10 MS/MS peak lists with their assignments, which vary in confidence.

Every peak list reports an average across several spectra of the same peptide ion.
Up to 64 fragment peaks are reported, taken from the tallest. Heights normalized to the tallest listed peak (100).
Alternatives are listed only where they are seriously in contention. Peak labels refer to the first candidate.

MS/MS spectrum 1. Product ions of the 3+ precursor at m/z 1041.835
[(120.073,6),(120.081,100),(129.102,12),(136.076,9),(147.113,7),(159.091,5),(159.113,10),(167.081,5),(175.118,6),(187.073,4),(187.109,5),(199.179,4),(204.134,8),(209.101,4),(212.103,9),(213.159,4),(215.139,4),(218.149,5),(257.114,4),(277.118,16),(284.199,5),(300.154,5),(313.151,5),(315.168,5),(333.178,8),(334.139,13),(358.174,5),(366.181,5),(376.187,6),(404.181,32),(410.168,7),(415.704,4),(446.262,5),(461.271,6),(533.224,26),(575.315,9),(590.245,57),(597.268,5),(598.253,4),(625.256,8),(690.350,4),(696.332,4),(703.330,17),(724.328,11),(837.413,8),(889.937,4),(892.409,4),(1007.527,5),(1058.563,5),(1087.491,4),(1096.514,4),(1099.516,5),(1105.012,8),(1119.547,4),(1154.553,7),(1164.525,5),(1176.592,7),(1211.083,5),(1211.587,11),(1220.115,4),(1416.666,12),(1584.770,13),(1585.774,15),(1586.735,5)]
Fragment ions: 147.113 y1; 218.149 y2; 333.178 y3; 461.271 y4; 575.315 y5; 690.350 y6; 1416.666 y13; 1584.770 y15; 889.937 y17^2; 1105.012 y21^2; 1154.553 y22^2; 1211.083 y23^2; 257.114 b2; 404.181 b3; 533.224 b4; 590.245 b5; 703.330 b6; 129.102 y1-H2O; 315.168 y3-H2O; 1099.516 b10-H2O; 376.187 a3; 159.113 VS-CO internal; 187.073 EG internal; 187.109 VS internal; 213.159 LV internal; 277.118 FE internal; 284.199 GLL internal; 300.154 EGL internal; 334.139 FEG internal; 358.174 DNK internal; 120.081 imm(F); 159.091 imm(W); 1211.587 y23^2 M+1; 1585.774 y15 M+1
Interpretation: [Formyl]-DLFEGLLVSDLDGHPAPGVAESWDNKDAK 99%
Modifications: formylation on the N-terminus
Source protein: Periplasmic oligopeptide-binding protein OppA (oppA, P23843)
Location: 68-96

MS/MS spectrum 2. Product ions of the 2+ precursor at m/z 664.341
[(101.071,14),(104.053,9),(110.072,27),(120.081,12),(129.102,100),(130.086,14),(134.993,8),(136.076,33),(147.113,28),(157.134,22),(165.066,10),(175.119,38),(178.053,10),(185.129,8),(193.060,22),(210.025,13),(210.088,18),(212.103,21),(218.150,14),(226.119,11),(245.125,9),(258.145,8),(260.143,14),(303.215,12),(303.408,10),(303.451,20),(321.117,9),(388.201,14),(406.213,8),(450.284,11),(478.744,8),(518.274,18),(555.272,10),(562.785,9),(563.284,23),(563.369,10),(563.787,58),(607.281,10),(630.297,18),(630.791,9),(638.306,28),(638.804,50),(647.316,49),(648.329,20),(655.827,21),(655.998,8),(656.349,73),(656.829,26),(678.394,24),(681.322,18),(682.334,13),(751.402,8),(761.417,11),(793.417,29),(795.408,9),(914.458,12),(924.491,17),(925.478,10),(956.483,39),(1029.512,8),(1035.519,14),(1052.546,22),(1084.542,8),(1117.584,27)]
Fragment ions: 147.113 y1; 406.213 y3; 648.329 y5; 761.417 y6; 924.491 y7; 1052.546 y8; 129.102 y1-H2O; 130.086 y1-NH3; 258.145 y2-NH3; 388.201 y3-H2O; 1035.519 b8-H2O; 1117.584 b9-CH4SO; 655.827 prec-NH3^2; 101.071 imm(Q); 104.053 imm(M); 136.076 imm(Y)
Interpretation: M[Oxidation]KQYLELMQK 99%
Modifications: oxidation on M1
Source protein: Thymidylate synthase (thyA, P0A884)
Location: 1-10

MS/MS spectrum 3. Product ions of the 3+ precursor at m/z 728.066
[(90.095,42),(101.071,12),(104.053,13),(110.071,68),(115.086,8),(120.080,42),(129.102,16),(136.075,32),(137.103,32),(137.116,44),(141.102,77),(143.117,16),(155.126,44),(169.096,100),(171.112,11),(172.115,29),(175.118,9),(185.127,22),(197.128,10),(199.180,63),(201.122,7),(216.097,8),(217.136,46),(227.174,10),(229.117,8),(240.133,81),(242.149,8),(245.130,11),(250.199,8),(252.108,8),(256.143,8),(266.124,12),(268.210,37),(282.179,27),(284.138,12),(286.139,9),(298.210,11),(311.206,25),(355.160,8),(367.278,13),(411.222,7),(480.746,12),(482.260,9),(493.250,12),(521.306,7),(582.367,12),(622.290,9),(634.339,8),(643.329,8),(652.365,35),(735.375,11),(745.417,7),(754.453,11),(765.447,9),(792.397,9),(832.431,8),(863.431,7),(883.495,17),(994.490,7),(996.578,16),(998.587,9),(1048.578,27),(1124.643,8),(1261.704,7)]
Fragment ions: 185.127 y1; 298.210 y2; 652.365 y5; 765.447 y6; 1048.578 y8; 245.130 b2; 217.136 a2; 101.071 imm(Q); 104.053 imm(M); 110.071 imm(H)
Interpretation: MIIGNIHNLQPWLPQELR[Label:13C(6)15N(4)] 90%
Modifications: a heavy SILAC label on R18
Source protein: Toxin-antitoxin biofilm protein TabA (tabA, P0AF96)
Location: 1-18

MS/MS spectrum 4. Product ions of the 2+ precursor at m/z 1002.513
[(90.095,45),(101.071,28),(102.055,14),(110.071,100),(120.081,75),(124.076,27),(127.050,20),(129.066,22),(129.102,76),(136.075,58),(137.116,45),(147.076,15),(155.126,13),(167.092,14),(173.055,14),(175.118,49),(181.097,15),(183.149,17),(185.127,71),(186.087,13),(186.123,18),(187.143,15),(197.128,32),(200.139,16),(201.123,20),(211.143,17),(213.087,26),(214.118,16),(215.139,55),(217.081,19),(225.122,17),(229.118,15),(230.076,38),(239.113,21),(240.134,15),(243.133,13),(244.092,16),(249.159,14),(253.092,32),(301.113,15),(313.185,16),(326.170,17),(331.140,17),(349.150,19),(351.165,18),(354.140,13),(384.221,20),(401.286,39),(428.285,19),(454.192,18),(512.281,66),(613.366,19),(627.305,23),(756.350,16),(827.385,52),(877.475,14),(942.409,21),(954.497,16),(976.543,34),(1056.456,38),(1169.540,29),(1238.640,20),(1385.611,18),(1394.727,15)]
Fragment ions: 175.118 y1; 401.286 y3; 613.366 y5; 877.475 y7; 976.543 y8; 1238.640 y10; 1394.727 y12; 301.113 NQ[Deamidated]G internal; 326.170 PDI internal; 110.071 imm(H); 120.081 imm(F); 136.075 imm(Y)
Interpretation: KTHNQ[Deamidated]GVFDVYTPDILR 45% / KTHN[Deamidated]QGVFDVYTPDILR 45%
Source protein: Formate acetyltransferase 1 (pflB, P09373)
Location: 143-159

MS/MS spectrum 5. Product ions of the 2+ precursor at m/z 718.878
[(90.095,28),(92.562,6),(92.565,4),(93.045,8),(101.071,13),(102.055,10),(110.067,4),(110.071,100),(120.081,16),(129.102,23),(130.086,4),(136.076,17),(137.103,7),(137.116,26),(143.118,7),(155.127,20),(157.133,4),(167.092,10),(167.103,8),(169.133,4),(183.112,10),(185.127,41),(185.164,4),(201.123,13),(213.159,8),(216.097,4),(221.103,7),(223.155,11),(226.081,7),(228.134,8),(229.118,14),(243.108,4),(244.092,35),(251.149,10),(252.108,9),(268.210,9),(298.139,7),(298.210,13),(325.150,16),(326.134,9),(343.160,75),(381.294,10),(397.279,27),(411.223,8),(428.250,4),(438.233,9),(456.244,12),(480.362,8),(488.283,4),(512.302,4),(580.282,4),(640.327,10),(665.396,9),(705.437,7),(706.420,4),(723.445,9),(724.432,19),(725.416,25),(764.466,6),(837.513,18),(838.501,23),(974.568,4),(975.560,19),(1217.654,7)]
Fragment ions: 229.118 b2; 343.160 b4; 325.150 b4-H2O; 201.123 a2; 226.081 EGG-H2O internal; 244.092 EGG internal; 102.055 imm(E); 110.071 imm(H)
Interpretation: VEGGQ[Deamidated]HLN[Deamidated]VNVLR 30% / VEGGQ[Deamidated]HLNVN[Deamidated]VLR 15% / VEGGQHLN[Deamidated]VN[Deamidated]VLR 10%

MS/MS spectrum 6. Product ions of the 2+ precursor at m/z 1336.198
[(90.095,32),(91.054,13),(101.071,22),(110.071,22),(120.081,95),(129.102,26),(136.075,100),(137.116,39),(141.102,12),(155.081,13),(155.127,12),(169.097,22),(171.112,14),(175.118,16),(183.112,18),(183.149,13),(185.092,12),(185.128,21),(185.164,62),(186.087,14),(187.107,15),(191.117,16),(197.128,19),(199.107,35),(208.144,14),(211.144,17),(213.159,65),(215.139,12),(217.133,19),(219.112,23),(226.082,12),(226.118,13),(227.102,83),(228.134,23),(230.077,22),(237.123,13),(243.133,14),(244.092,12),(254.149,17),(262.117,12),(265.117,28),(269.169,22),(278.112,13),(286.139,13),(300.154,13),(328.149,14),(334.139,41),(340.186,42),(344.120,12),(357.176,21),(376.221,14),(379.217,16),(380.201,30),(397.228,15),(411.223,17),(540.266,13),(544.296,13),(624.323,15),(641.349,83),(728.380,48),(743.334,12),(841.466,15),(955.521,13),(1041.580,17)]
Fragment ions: 155.127 y1; 269.169 y2; 397.228 y3; 544.296 y4; 641.349 y5; 728.380 y6; 841.466 y7; 1041.580 y9; 213.159 b2; 376.221 b3; 137.116 y1-H2O; 379.217 y3-H2O; 380.201 y3-NH3; 624.323 y5-NH3; 185.164 a2; 328.149 TPE internal; 340.186 PEI internal; 411.223 PEIA internal; 540.266 PEIAE internal; 101.071 imm(Q); 120.081 imm(F); 136.075 imm(Y)
Interpretation: VLYTPEIAENQQMISLLSPFQNK[Label:13C(6)15N(2)] 90%
Modifications: a heavy SILAC label on K23
Source protein: Protein UshA (ushA, P07024)
Location: 333-355

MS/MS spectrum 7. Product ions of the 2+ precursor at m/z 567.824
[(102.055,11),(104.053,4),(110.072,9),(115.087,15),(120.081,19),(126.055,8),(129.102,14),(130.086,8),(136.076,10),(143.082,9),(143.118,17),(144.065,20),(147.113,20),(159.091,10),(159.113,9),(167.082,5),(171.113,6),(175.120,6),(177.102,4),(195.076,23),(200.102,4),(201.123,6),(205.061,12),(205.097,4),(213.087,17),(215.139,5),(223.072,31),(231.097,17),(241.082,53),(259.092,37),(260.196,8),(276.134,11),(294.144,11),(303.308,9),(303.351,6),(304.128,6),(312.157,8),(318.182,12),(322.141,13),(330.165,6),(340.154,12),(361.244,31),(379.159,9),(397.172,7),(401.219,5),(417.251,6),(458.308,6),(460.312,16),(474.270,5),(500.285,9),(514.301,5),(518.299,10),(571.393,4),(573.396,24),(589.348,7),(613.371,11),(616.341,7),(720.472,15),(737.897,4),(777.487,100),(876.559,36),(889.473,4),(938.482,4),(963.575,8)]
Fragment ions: 147.113 y1; 260.196 y2; 361.244 y3; 460.312 y4; 573.396 y5; 777.487 y7; 876.559 y8; 259.092 b2; 129.102 y1-H2O; 130.086 y1-NH3; 241.082 b2-H2O; 340.154 b3-H2O; 397.172 b4-H2O; 144.065 a1; 231.097 a2; 330.165 a3; 177.102 GF-CO internal; 201.123 VT internal; 205.097 GF internal; 215.139 TI internal; 318.182 GFL internal; 417.251 VGFL internal; 102.055 imm(E); 120.081 imm(F)
Interpretation: [Acetyl]-ESVGFLVTIK 99%
Modifications: acetylation on the N-terminus
Source protein: Dihydrolipoyllysine-residue succinyltransferase component of 2-oxoglutarate dehydrogenase complex (sucB, P0AFG6)
Location: 383-392

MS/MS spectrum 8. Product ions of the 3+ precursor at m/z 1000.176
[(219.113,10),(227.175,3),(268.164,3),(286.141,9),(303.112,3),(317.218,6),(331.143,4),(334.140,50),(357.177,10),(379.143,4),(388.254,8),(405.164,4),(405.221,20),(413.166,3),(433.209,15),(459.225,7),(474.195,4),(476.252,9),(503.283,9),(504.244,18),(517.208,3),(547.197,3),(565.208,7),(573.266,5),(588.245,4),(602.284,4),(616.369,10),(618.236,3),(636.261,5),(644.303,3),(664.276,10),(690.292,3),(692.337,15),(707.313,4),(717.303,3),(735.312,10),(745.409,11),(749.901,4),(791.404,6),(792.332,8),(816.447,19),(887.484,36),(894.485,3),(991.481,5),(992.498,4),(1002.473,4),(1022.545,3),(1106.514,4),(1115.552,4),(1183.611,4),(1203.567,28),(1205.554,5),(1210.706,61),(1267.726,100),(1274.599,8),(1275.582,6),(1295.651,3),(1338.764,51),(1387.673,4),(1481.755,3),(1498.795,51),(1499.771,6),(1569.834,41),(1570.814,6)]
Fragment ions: 317.218 y3; 388.254 y4; 503.283 y5; 616.369 y6; 745.409 y7; 816.447 y8; 887.484 y9; 1210.706 y12; 1267.726 y13; 1338.764 y14; 1498.795 y15; 749.901 y15^2; 1569.834 y16; 459.225 b5; 476.252 b10^2; 1481.755 y15-NH3; 1499.771 prec^2; 219.113 FA internal; 227.175 LL internal; 268.164 GPL internal; 303.112 AC[Carbamidomethyl]A internal; 331.143 VAC[Carbamidomethyl] internal; 357.177 DALG internal; 1570.814 y16 M+1
Interpretation: AQASTHGIGKFAD[Methylthio]VAC[Carbamidomethyl]AGPLLAAELDALGK 85%
Modifications: methylthio (MMTS) blocking on D13 and carbamidomethylation on C16
Source protein: Phosphoglycerate kinase (pgk, P0A799)
Location: 147-176

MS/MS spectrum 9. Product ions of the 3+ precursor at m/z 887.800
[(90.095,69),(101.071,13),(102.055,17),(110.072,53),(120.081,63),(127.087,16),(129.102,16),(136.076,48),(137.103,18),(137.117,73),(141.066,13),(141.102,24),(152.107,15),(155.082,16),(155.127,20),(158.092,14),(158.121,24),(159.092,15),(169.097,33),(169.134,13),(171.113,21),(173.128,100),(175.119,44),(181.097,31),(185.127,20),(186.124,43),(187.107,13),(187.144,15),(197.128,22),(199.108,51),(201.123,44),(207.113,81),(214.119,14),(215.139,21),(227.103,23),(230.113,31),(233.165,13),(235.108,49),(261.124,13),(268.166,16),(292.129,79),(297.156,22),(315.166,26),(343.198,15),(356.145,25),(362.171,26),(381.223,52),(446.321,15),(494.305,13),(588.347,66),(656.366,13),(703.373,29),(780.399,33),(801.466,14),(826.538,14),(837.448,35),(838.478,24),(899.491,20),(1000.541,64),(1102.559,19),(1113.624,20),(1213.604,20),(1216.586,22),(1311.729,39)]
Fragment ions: 175.119 y1; 801.466 y7; 1102.559 y10; 1216.586 y11; 837.448 y15^2; 780.399 b13^2; 158.092 y1-NH3; 899.491 y8-NH3; 127.087 b2-NH3^2; 102.055 imm(E); 136.076 imm(Y)
Interpretation: LRIYENAKVC[Carbamidomethyl]VVNADDALTMPIR 60%

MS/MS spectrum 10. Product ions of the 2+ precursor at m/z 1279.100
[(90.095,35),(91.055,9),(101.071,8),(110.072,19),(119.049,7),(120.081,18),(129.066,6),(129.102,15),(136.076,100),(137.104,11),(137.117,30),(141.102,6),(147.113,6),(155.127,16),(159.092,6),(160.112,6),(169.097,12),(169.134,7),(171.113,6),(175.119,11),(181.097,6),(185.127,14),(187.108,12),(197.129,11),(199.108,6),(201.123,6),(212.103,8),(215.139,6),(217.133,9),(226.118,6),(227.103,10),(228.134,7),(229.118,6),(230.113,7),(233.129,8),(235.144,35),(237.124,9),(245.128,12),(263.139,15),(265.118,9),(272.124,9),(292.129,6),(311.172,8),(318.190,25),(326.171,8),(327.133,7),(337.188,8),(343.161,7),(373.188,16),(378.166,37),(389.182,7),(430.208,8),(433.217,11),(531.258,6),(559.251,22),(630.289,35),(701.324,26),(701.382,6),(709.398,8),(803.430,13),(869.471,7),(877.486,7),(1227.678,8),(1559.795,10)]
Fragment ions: 155.127 y1; 318.190 y2; 433.217 y3; 263.139 b2; 378.166 b3; 137.117 y1-H2O; 245.128 b2-H2O; 235.144 a2; 212.103 GAT-H2O internal; 228.134 VGA internal; 230.113 GAT internal; 272.124 DVG internal; 343.161 DVGA internal; 120.081 imm(F); 136.076 imm(Y)
Interpretation: YVDVGATYYFNK[Label:13C(6)15N(2)]NMSTYVDYK[Label:13C(6)15N(2)] 90%
Modifications: a heavy SILAC label on K12 and a heavy SILAC label on K21
Source protein: Outer membrane porin C (ompC, P06996)
Location: 318-338

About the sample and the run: Species of origin: Escherichia coli. MS2 fragmentation method: HCD.